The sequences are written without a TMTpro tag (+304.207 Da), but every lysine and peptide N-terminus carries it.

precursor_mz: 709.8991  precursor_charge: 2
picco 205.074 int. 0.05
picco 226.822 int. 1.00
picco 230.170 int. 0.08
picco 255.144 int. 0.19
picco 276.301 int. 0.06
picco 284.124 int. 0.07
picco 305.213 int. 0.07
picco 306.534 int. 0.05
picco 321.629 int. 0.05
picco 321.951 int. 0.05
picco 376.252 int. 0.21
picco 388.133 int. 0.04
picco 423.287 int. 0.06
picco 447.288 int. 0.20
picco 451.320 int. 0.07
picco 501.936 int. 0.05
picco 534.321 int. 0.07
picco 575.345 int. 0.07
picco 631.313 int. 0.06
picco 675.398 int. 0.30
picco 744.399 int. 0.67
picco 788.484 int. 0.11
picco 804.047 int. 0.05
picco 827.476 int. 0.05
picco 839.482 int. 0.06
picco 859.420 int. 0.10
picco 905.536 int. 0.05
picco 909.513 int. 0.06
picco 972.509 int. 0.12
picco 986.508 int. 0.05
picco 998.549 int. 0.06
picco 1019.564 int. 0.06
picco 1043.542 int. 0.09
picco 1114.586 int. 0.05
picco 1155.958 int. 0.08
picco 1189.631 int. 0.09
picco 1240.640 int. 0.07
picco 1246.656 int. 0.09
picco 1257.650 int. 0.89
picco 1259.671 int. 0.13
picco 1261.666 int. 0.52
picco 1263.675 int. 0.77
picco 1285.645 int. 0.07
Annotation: 255.144 (y2-NH3), 305.213 (whole tag), 376.252 (b1), 447.288 (b2), 631.313 (y6), 675.398 (b4), 744.399 (y7), 788.484 (b5), 859.420 (y8), 972.509 (y9), 1019.564 (b8), 1043.542 (y10)
Sequence: AAIDLSSGQPR
Certainty: 99%
PTMs: only the fixed ones; Elemental formula: C54[13C]7H104N16[15N]2O20; Calculated mass: 1417.7850 Da; Share of listed intensity explained: 31%; Bonds covered: 6 of 10; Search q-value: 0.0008

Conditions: The peptides result from digestion with trypsin. For these measurements the instrument was Orbitrap Fusion Lumos.